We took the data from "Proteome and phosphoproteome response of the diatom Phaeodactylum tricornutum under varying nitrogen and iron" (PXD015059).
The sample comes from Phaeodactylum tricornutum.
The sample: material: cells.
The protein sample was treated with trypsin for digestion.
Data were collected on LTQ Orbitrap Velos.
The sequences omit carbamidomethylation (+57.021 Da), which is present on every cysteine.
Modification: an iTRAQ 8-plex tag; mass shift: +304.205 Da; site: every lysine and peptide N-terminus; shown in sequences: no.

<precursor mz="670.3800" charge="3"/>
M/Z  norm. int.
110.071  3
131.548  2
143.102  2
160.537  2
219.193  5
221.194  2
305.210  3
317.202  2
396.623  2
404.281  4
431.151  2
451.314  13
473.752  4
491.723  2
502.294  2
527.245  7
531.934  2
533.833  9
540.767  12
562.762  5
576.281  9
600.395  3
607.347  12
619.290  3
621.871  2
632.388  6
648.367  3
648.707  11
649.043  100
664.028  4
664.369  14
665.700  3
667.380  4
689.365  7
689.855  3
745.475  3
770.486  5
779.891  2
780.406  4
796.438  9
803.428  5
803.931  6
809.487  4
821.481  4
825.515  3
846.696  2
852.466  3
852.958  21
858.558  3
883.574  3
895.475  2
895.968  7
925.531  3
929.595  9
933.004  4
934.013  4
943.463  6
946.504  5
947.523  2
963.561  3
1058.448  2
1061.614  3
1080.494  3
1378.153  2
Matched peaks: y1 +K 451.31, y3 +SQ[Deamidated] 667.38, y4 +E 796.44, y5 +M[Oxidation] 943.46, y6++ +H 540.77, y7++ +A 576.28, y9++ +LI 689.37, y11++ +LD 803.43, b1 +V 404.28, b3 +LD 632.39, b4 +L 745.48, b5 +I 858.56, b6 +A 929.60, b7++ +H 533.83, b8++ +M[Oxidation] 607.35, p-CH4SO+++ 649.04, p-H2O+++ 664.37, Imm-H 110.07, intact tag 305.21, y11++ iso1 803.93
First choice: VLDLIAHM[Oxidation]ESQ[Deamidated]K
Probability correct: 98%
Also possible: none close
Modified residues: oxidation on M8 and deamidation on Q11
Elemental formula: C74[13C]14H149N21[15N]2O27S
Theoretical neutral mass: 2008.1124 Da
Precursor mass error: +2.9 ppm
Bonds covered: 9 of 11
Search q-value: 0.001
Protein match: Glyceraldehyde-3-phosphate dehydrogenase (GapC4, Q2TSX2)
Residues: 325-336
Neutral mass: 2008.118 Da